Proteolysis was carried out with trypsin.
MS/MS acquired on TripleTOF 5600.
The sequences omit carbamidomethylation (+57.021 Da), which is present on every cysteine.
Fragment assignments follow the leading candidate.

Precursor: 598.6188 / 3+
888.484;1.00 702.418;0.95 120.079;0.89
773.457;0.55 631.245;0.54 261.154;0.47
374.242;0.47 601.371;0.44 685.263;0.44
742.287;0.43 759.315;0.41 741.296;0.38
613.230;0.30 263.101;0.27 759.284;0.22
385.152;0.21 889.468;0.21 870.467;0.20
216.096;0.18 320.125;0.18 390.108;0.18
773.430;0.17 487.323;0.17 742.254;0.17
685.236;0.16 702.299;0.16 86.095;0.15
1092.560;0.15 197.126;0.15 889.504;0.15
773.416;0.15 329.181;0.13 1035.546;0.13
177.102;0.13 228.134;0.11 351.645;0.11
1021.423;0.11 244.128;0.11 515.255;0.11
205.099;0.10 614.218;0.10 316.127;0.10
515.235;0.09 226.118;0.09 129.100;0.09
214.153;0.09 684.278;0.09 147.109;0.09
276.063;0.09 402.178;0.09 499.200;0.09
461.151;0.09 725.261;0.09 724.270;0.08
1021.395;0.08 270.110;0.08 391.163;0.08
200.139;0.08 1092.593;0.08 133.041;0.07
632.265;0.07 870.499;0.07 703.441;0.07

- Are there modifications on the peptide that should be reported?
  The answer is no.

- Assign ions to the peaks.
  261.15 is y2 +NK, 374.24 is y3 +L, 487.32 is y4 +I, 601.37 is y5 +N, 702.42 is y6 +T, 773.46 is y7 +A, 888.48 is y8 +D, 1035.55 is y9 +F, 1092.56 is y10 +G, 402.18 is b3 +QLC, 631.25 is b5 +DN, 702.30 is b6 +A, 759.32 is b7 +G, 1021.40 is b9 +FD, 244.13 is y2-NH3, 870.47 is y8-H2O, 385.15 is b3-NH3, 499.20 is b4-H2O, 613.23 is b5-H2O, 614.22 is b5-NH3, 684.28 is b6-H2O, 685.26 is b6-NH3, 741.30 is b7-H2O, 742.29 is b7-NH3, 214.15 is a2, 177.10 is int(GF-CO), 200.14 is int(NI-CO), 205.10 is int(GF), 216.10 is int(TN), 228.13 is int(NI), 263.10 is int(FD), 320.13 is int(GFD), 329.18 is int(TNI), 390.11 is int(CDN), 391.16 is int(AGFD), 86.10 is Imm-L/I, 120.08 is Imm-F

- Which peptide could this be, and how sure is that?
  QLCDNAGFDATNILNK
Posterior probability: 99%

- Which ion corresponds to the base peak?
  m/z 888.484 is identified as y8, representing the last 8 residues (DATNILNK), charge 1+.

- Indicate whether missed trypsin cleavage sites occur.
  No site was missed.